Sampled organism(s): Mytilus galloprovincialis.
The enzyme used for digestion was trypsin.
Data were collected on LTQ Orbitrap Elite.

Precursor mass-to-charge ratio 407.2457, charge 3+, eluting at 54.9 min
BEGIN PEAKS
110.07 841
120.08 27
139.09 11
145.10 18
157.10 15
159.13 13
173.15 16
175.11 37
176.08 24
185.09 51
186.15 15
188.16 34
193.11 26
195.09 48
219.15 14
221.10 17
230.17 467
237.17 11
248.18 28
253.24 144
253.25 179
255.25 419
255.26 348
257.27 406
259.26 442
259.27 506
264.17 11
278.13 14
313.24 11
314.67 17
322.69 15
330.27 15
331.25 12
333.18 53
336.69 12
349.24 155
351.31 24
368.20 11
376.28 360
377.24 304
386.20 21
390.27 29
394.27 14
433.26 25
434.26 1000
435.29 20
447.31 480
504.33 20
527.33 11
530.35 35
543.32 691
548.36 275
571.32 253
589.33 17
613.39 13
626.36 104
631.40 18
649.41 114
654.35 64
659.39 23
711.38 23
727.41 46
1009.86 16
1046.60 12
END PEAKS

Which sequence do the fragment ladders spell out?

Precursor at m/z 407.2457 and 3+, hence neutral mass 1218.715 Da.

Start at 19.018 (water plus a proton) and follow the y series from the C-terminus:
y1 376.28: +357.26 = K(+229.16)
y2 447.31: +71.03 = A
y3 548.36: +101.05 = T
y4 649.41: +101.05 = T
Spacing between the final y ion and MH+: 570.31 = a gap of unknown composition

Start at 1.007 (a proton) and follow the b series from the N-terminus:
b1 377.24: +376.23 = F with the terminal +229.16
b2 434.26: +57.02 = G
b3 571.32: +137.06 = H

The sequence assigned to this spectrum is (+229.16)-FGHTTAK(+229.16), and its computed mass is 1218.713 Da.

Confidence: near certain
Identified fragments: y1 = 376.28 | y2 = 447.31 | y3 = 548.36 | y4 = 649.41 | b1 = 377.24 | b2 = 434.26 | b3 = 571.32 | b4++ = 336.69 | y3-H2O = 530.35 | y4-H2O = 631.40 | b4-H2O = 654.35 | a1 = 349.24 | a3 = 543.32 | int GH = 195.09 | immonium H = 110.07 | immonium F = 120.08 | whole tag = 230.17